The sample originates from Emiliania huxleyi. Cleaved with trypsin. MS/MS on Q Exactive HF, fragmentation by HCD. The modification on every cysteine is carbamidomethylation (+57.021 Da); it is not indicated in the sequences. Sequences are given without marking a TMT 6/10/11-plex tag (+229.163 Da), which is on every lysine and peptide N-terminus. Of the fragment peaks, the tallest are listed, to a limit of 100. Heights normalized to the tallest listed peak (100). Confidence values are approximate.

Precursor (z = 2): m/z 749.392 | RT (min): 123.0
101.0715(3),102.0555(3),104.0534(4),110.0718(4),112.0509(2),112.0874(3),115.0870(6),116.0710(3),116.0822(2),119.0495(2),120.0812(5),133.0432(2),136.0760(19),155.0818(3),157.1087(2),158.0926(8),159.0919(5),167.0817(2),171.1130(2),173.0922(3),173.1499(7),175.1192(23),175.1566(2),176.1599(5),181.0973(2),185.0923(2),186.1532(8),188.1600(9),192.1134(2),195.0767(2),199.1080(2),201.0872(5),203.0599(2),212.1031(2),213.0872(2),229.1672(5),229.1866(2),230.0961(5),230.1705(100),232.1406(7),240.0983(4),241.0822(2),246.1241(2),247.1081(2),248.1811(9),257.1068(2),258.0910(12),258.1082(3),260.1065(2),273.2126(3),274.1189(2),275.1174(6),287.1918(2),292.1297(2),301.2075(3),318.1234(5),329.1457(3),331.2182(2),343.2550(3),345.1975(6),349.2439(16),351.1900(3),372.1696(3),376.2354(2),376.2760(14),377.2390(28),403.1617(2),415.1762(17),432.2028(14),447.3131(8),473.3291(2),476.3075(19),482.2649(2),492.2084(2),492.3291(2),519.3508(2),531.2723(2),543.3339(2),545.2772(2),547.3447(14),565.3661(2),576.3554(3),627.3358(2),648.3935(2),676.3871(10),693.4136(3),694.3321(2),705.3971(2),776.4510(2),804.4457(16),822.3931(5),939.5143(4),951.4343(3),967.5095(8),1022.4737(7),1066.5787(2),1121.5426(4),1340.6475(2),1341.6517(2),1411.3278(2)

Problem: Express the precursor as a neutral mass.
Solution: 1496.769 Da = 2 × (m/z − 1.00728).

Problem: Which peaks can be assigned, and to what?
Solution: 175.1192 y1 | 432.2028 y3 | 531.2723 y4 | 694.3321 y5 | 822.3931 y6 | 951.4343 y7 | 1022.4737 y8 | 1121.5426 y9 | 377.2390 b1 | 476.3075 b2 | 547.3447 b3 | 676.3871 b4 | 804.4457 b5 | 967.5095 b6 | 1066.5787 b7 | 157.1087 y1-H2O | 158.0926 y1-NH3 | 318.1234 y2-NH3 | 415.1762 y3-NH3 | 349.2439 a1 | 519.3508 a3 | 648.3935 a4 | 776.4510 a5 | 939.5143 a6 | 329.1457 internal-AEQ | 492.2084 internal-AEQY | 101.0715 imm Q | 102.0555 imm E | 112.0874 imm R-NH3 | 120.0812 imm F | 133.0432 imm C(cam) | 136.0760 imm Y | 230.1705 whole tag

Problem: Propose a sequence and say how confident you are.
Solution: FVAEQYVPCR
Confidence: 99%
Other contenders: nothing close

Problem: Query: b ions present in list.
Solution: b1, b2, b3, b4, b5, b6 and b7.

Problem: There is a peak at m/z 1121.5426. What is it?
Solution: The ion at m/z 1121.5426 is y9, corresponding to the last 9 residues (VAEQYVPCR), charge 1+.